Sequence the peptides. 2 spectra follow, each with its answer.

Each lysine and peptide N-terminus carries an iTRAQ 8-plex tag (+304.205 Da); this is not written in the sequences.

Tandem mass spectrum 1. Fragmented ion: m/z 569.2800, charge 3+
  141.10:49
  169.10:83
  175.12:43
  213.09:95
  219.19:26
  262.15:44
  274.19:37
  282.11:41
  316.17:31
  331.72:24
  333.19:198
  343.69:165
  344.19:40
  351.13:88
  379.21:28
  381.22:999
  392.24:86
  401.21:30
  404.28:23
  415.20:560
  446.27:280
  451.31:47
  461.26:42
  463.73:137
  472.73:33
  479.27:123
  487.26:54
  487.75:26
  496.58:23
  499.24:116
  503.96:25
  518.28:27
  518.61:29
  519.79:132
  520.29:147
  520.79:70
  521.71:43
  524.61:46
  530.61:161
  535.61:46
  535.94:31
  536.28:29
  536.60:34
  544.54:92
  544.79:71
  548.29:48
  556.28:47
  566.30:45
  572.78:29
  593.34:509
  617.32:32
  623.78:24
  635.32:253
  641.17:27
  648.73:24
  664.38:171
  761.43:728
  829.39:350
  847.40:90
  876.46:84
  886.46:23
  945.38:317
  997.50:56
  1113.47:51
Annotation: y1 at 175.12; y2 at 262.15; y3 at 333.19; y4 at 446.27; y5 at 593.34; y6 at 664.38; y7 at 761.43; y7(2+) at 381.22; y8 at 876.46; y9(2+) at 487.26; b1 at 392.24; b2 at 479.27; b3 at 566.30; b6 at 945.38; b8 at 1113.47; y3-NH3 at 316.17; b2-H2O at 461.26; b3-H2O at 548.29; b4-H3PO4 at 635.32; b6-H3PO4 at 847.40; PA-CO internal at 141.10; PA internal at 169.10; PN(deam) internal at 213.09
Best candidate: SSSS(ph)PN(deam)PAFLASR - 90%
Intensity explained: 59%
Source protein: Uncharacterized protein (PHATRDRAFT_39734, B7G9H1)
Neutral mass: 1704.818 Da
Order taken from the database: none

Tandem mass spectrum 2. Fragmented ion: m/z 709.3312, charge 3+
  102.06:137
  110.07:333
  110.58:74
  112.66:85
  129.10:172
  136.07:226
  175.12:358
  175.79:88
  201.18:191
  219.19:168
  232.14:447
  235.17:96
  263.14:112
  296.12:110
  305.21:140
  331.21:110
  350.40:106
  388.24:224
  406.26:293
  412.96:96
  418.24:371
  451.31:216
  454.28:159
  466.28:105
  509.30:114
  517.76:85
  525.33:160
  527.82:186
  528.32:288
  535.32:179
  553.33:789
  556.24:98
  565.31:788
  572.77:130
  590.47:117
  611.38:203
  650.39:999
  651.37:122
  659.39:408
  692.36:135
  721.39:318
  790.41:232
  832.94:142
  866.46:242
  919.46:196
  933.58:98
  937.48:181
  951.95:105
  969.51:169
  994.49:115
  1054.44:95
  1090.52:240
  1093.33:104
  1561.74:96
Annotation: y1 at 175.12; y2 at 232.14; y3 at 331.21; y4 at 418.24; y5 at 565.31; y7 at 721.39; b1 at 406.26; b2 at 553.33; b3 at 650.39; b5 at 866.46; b6 at 937.48; y8-H3PO4 at 790.41; y9-H3PO4 at 919.46; y11-H3PO4 at 1090.52; b2-H2O at 535.32; a2 at 525.33; immonium E at 102.06; whole tag at 305.21
Best candidate: TFPSEAGNES(ph)GVFSVGR isolated at M+1 - 98%
Intensity explained: 54%
Source protein: Rab-GAP TBC domain-containing protein (PTTT1_LOCUS33829, A0A8J9SAE1)
Neutral mass: 2124.972 Da (M+1 peak)
Order taken from the database: S4-E5, G7-S10, G11-V12

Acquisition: The sample was taken from Phaeodactylum tricornutum. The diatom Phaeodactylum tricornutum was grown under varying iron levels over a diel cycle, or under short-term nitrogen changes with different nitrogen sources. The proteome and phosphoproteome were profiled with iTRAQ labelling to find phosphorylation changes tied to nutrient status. Sample conditions: material: cells. Digestion enzyme: trypsin. Tandem mass spectra were obtained on LTQ Orbitrap Velos.